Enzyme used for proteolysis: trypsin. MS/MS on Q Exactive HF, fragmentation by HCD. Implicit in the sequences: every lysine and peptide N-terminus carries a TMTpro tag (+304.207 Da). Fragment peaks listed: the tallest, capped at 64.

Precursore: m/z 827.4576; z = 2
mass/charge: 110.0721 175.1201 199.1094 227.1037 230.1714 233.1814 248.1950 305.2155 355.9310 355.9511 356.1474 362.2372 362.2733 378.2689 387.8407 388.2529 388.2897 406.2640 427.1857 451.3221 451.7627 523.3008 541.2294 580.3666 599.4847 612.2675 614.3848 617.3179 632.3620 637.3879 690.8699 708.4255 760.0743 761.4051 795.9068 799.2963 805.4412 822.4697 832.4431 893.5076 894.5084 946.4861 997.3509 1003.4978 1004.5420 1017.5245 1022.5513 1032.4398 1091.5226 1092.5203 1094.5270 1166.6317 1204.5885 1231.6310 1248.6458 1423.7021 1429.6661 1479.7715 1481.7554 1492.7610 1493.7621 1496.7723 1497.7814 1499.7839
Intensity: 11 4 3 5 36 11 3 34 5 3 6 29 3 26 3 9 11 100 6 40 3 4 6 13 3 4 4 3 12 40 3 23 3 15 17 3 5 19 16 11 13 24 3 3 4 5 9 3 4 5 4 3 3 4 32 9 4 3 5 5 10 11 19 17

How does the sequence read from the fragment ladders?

The precursor ion at m/z 827.4576 carries charge 2+, so its neutral mass is 1652.901 Da.

y series, read from the C-terminus, beginning at water plus a proton (19.018):
y1 451.3221: +432.3043 = K(+304.21)
y2 580.3666: +129.0445 = E
y3 637.3879: +57.0213 = G
y4 708.4255: +71.0376 = A
y5 822.4697: +114.0442 = N
y6 893.5076: +71.0379 = A
y7 1022.5513: +129.0437 = E
y9 1248.6458: +226.0945 = perhaps E + P (order unknown)
The gap from the last y ion to the whole peptide (MH+) is 405.26, which corresponds to T with the terminal +304.21

b ladder, starting at 1.007 for a proton, read from the N-terminus:
b1 406.2640: +405.2567 = T with the terminal +304.21
b3 632.3620: +226.0980 = perhaps E + P (order unknown)
b4 761.4051: +129.0431 = E
b5 832.4431: +71.0380 = A
b6 946.4861: +114.0430 = N
b7 1017.5245: +71.0384 = A
Step from the last b ion to MH+ less water: 618.37 = perhaps K(+304.21) + W (order unknown)

These steps get as far as T[gap 226.0980]EANAGEK, leaving the gaps open.

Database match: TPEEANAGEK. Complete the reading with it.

The gap of 226.0980 is PE, calculated 226.095.
Whole peptide: calculated 1652.887 Da, measured 1652.901.

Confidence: very high, 99%
Fragment assignments:
PE-CO internal: 199.1094
PE internal: 227.1037
intact tag: 305.2155
PEE internal: 356.1474
a1: 378.2689
b1: 406.2640
PEEA internal: 427.1857
y1: 451.3221
PEEAN internal: 541.2294
y2: 580.3666
PEEANA internal: 612.2675
b3: 632.3620
y3: 637.3879
y4: 708.4255
b4: 761.4051
y5-NH3: 805.4412
y5: 822.4697
b5: 832.4431
y6: 893.5076
b6: 946.4861
y7-H2O: 1004.5420
b7: 1017.5245
y7: 1022.5513
y9-NH3: 1231.6310
y9: 1248.6458